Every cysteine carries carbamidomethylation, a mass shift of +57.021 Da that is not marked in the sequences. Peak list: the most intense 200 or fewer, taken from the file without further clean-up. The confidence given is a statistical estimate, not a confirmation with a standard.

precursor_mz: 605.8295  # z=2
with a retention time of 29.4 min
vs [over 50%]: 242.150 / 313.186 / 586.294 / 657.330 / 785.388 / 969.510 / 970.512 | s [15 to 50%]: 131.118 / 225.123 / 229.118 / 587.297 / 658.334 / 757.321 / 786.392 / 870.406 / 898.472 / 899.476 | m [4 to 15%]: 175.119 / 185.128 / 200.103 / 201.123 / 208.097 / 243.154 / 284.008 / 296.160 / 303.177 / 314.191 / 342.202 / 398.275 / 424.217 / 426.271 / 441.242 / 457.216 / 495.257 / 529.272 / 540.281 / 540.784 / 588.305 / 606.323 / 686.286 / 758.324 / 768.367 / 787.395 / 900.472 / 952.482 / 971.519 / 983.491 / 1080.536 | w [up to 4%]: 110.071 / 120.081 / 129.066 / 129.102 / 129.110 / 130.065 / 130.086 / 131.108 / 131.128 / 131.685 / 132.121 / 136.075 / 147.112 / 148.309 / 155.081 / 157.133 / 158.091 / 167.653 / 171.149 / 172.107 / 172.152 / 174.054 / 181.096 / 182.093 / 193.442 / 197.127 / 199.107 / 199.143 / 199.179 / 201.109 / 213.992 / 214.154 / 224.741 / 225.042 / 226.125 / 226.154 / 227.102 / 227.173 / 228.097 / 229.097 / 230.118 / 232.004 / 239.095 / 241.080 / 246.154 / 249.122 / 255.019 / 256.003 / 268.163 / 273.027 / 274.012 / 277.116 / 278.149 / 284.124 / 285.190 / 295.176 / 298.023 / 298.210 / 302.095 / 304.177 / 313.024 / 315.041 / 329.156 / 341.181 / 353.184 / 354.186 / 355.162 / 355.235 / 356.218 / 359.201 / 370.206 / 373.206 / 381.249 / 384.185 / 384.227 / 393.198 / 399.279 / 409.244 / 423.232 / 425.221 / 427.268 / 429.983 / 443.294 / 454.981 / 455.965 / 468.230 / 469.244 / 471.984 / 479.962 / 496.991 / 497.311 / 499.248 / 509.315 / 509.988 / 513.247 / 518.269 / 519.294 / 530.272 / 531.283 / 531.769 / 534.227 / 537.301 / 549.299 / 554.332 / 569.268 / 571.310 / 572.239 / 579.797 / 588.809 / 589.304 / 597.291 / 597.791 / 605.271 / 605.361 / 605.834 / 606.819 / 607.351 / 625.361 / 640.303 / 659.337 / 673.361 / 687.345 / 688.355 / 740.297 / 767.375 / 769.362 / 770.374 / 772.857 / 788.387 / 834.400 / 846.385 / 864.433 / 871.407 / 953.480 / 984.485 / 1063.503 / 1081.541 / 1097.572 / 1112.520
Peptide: LQALQAGPEGAR (99%)
PTMs: none; Calculated mass: 1209.6466 Da; Precursor mass error: -1.8 ppm; Intensity explained: 75%; Bond coverage: 10 of 11; Species: Homo sapiens; Measured neutral mass: 1209.644 Da; Residues whose order the peaks leave open: P8-E9
Marked peaks: 129.066 -> internal-AG, 155.081 -> internal-GP, 157.133 -> internal-AL-CO, 158.091 -> y1-NH3, 172.107 -> internal-QA-CO, 175.119 -> y1, 185.128 -> internal-AL, 199.107 -> internal-PE-CO, 200.103 -> internal-QA, 214.154 -> a2, 225.123 -> b2-NH3, 226.125 -> b2-NH3 M+1, 227.102 -> internal-PE, 242.150 -> b2, 243.154 -> b2 M+1, 246.154 -> y2, 284.124 -> internal-GPE, 285.190 -> a3, 295.176 -> b3-H2O, 296.160 -> b3-NH3, 303.177 -> y3, 304.177 -> y3 M+1, 313.186 -> b3, 314.191 -> b3 M+1, 355.162 -> internal-AGPE, 370.206 -> internal-LQAG, 393.198 -> y8^2, 398.275 -> a4, 399.279 -> a4 M+1, 409.244 -> b4-NH3, 426.271 -> b4, 441.242 -> internal-QALQ, 529.272 -> y5, 530.272 -> y5 M+1, 537.301 -> b5-NH3, 540.281 -> y11-H2O^2, 540.784 -> y11-H2O^2 M+1, 554.332 -> b5, 569.268 -> y6-NH3, 586.294 -> y6, 587.297 -> y6 M+1, 588.305 -> y6 M+2, 589.304 -> y6 M+3, 605.834 -> precursor^2, 625.361 -> b6, 640.303 -> y7-NH3, 657.330 -> y7, 658.334 -> y7 M+1, 659.337 -> y7 M+2, 767.375 -> y8-H2O, 768.367 -> y8-NH3, 785.388 -> y8, 786.392 -> y8 M+1, 787.395 -> y8 M+2, 898.472 -> y9, 899.476 -> y9 M+1, 900.472 -> y9 M+2, 952.482 -> y10-NH3, 953.480 -> y10-NH3 M+1, 969.510 -> y10, 970.512 -> y10 M+1, 971.519 -> y10 M+2, 1080.536 -> y11-NH3, 1081.541 -> y11-NH3 M+1, 1097.572 -> y11

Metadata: Sample origin: Homo sapiens. Frag. method: HCD.